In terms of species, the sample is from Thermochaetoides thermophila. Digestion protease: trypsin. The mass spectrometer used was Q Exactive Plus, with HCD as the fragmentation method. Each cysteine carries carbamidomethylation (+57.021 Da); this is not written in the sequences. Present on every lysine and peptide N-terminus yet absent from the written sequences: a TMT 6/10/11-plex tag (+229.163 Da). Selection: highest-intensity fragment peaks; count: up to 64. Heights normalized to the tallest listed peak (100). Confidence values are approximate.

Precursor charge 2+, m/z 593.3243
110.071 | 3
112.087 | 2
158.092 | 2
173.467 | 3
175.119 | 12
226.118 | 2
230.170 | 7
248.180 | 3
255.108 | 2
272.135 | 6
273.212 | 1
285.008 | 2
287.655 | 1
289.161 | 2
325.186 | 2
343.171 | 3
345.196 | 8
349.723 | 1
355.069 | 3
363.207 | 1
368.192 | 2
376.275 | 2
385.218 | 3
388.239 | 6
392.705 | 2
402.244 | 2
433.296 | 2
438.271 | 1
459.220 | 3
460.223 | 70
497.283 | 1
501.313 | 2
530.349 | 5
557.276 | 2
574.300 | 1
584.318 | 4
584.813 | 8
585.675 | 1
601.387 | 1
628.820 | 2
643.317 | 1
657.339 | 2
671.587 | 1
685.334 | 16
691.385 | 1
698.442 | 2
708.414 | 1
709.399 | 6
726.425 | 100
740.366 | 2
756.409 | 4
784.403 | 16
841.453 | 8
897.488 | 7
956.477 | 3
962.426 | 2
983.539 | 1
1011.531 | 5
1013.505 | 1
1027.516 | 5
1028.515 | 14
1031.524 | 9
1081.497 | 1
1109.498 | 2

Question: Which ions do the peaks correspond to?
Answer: y1 (175.119), y2 (289.161), y3 (402.244), y4 (501.313), y6 (726.425), y7 (841.453), b1 (345.196), b2 (460.223), b3 (557.276), b4 (685.334), b5 (784.403), b6 (897.488), b7 (1011.531), y1-NH3 (158.092), y2-NH3 (272.135), y3-NH3 (385.218), y6-NH3 (709.399), a4 (657.339), a5 (756.409), a7 (983.539), precursor-H2O++ (584.318), precursor-NH3++ (584.813), int PQ (226.118), int PQV (325.186), int PQVL (438.271), imm(R-NH3) (112.087), intact tag (230.170)

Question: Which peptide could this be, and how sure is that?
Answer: DDPQVLNR (0.99)

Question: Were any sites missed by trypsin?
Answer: Zero missed sites.

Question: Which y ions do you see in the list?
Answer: y1, y2, y3, y4, y6 and y7.